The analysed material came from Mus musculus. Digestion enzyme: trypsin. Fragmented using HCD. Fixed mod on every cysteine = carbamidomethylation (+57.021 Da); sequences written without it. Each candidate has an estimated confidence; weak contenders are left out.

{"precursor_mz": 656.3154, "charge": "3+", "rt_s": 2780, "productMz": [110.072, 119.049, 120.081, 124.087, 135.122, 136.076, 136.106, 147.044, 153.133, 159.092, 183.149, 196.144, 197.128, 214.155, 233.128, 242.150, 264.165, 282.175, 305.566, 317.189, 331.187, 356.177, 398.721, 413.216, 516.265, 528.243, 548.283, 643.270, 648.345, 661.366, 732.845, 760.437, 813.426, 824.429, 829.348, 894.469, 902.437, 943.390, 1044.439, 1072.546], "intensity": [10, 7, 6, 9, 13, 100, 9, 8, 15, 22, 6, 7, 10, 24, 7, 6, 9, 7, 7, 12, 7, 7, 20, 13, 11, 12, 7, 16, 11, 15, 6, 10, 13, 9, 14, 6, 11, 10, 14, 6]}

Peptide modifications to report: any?
Yes. Reportable: a heavy SILAC label on K16.

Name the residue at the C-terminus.
Lysine, K.

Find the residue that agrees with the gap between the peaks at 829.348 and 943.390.
The distance between the peaks is 114.042, which fits the residue mass of asparagine (N), 114.043.

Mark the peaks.
imm(Y) = 136.08 | imm(W) = 159.09 | y5 = 643.27 | y1 = 153.13 | y6 = 829.35 | y8 = 1044.44 | y3 = 413.22 | y1-H2O = 135.12 | y4 = 528.24 | y15²⁺ = 902.44 | y7 = 943.39 | imm(H) = 110.07 | y1-NH3 = 136.11 | y2-H2O = 264.17 | a2 = 233.13 | y2 = 282.18 | y12²⁺ = 732.85

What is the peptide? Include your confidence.
1. YPIEHGIITNWDDMEK(+6.02): 99%